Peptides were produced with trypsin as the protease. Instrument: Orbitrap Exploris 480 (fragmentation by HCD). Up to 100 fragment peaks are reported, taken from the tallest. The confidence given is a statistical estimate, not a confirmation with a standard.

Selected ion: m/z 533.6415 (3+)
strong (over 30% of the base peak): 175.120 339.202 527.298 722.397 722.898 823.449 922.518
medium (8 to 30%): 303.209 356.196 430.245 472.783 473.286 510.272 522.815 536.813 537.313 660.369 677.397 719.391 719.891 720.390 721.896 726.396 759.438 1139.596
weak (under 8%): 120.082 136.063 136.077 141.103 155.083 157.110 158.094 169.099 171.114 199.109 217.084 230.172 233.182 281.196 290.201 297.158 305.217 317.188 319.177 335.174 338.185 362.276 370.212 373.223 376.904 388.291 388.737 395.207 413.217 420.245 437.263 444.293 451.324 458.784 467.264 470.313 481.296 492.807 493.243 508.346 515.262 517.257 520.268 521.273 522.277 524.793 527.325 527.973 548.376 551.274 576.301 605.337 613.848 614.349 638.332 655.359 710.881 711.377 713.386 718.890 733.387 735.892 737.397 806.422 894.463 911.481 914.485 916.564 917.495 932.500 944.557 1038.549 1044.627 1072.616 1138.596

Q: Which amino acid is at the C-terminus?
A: R, that is, arginine.

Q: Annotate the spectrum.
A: 175.120 y1, 373.223 y3, 430.245 y4, 527.298 y5, 655.359 y6, 726.396 y7, 823.449 y8, 922.518 y9, 1138.596 y11, 677.397 b3, 339.202 b3^2, 388.737 b4^2, 437.263 b5^2, 944.557 b6, 472.783 b6^2, 1072.616 b7, 536.813 b7^2, 613.848 b9^2, 157.110 y1-H2O, 158.094 y1-NH3, 356.196 y3-NH3, 413.217 y4-NH3, 510.272 y5-NH3, 638.332 y6-NH3, 319.177 y6-H2O^2, 806.422 y8-NH3, 660.369 b3-NH3, 759.438 b4-NH3, 605.337 b9-NH3^2, 916.564 a6, 1044.627 a7, 141.103 internal PA-CO, 155.083 internal PG, 169.099 internal PA, 171.114 internal PT-CO, 199.109 internal PT, 217.084 internal TD, 297.158 internal PAQ, 305.217 whole tag, 537.313 b7^2 isotope

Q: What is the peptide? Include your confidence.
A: [+304.2071]-RTDVPAQPGPTR
Confidence in the match: confident